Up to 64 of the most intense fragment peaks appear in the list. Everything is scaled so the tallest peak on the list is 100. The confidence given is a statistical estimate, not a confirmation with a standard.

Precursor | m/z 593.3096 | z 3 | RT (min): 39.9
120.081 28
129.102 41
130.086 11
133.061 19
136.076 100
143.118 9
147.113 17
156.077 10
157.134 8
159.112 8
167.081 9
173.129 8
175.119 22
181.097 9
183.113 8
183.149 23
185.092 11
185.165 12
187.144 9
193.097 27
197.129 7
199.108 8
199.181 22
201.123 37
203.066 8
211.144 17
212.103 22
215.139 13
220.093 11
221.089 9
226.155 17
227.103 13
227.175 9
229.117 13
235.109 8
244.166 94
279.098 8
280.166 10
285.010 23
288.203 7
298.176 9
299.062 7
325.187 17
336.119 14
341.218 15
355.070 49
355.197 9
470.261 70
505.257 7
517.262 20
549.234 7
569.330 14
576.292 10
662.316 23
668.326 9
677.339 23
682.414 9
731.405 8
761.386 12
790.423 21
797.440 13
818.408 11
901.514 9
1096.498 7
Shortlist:
- KGM(+15.99)N(+0.98)TLVGYDLVPEPK 0.85
- something unlisted 0.15
Backbone bonds with an ion: 11 of 15 | Source protein: Cytochrome c oxidase subunit 5A, mitochondrial (Cox5a, P12787) | Residues: 68-83 | Order not shown by the fragments: K1-M3, N4-T5, P13-E14
Peaks accounted for: {"y1": 147.113, "y2": 244.166, "y4": 470.261, "y5": 569.330, "y6": 682.414, "y7": 797.440, "b3^2+": 167.081, "b5": 549.234, "b6": 662.316, "b7": 761.386, "b8": 818.408, "b10": 1096.498, "y1-H2O": 129.102, "y1-NH3": 130.086, "y2-H2O": 226.155, "y3-H2O": 355.197, "internal-GYD": 336.119, "imm Y": 136.076}

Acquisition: Organism(s): Mus musculus. The study examines how loss of complex I subunit NDUFS4, in a mouse model of Leigh syndrome, affects complex I structure, assembly and function. This dataset gives label-free relative quantification of proteins in kidney mitochondrial membranes from wild-type and ndufs4 knockout littermates, with repeated injections of one sample per genotype. The sample: material: kidney mitochondrial membranes; genotype: wild type; health: healthy; time: age 4-5 weeks. The enzyme used for digestion was trypsin. MS2 spectra: HCD, acquired on Q Exactive HF.